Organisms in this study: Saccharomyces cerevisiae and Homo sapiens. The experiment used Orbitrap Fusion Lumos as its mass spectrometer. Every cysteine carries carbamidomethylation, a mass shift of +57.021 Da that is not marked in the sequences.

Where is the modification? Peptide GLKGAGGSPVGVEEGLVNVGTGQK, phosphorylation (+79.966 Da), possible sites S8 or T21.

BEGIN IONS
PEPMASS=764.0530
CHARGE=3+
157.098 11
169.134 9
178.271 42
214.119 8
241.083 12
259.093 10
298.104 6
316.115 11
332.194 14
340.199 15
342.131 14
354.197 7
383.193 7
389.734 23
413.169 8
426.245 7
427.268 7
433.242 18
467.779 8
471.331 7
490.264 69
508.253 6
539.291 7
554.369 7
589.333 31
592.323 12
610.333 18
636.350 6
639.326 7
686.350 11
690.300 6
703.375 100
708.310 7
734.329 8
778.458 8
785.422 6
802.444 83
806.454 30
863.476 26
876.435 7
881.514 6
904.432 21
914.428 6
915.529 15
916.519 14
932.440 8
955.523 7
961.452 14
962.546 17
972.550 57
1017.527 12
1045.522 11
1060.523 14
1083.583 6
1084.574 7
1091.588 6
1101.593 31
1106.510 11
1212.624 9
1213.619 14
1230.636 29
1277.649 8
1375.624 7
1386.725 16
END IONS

It is on S8, making the peptide GLKGAGGS[+79.9663]PVGVEEGLVNVGTGQK. There is a fit between y5 at 490.264, y7 at 703.375 and y10 at 972.550 and S8, and none between y5 at 490.264, y7 at 703.375 and y10 at 972.550 and T21.

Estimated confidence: almost certain, 99%
Peak assignments: 157.098 internal VG | 214.119 internal VN | 241.083 internal EE-H2O | 259.093 internal EE | 298.104 internal EEG-H2O | 316.115 internal EEG | 332.194 y3 | 354.197 b9-H3PO4++ | 427.268 b5 | 433.242 y4 | 490.264 y5 | 589.333 y6 | 610.333 b8-H3PO4 | 639.326 b15-H3PO4++ | 686.350 y7-NH3 | 690.300 b8-H2O | 703.375 y7 | 708.310 b8 | 785.422 y8-NH3 | 802.444 y8 | 806.454 b10-H3PO4 | 863.476 b11-H3PO4 | 876.435 a10 | 904.432 b10 | 915.529 y9 | 916.519 y9 iso1 | 955.523 y10-NH3 | 961.452 b11 | 962.546 b12-H3PO4 | 972.550 y10 | 1060.523 b12 | 1083.583 y11-H2O | 1084.574 y11-NH3 | 1091.588 b13-H3PO4 | 1101.593 y11 | 1212.624 y12-H2O | 1213.619 y12-NH3 | 1230.636 y12 | 1277.649 b15-H3PO4 | 1375.624 b15 | 1386.725 y14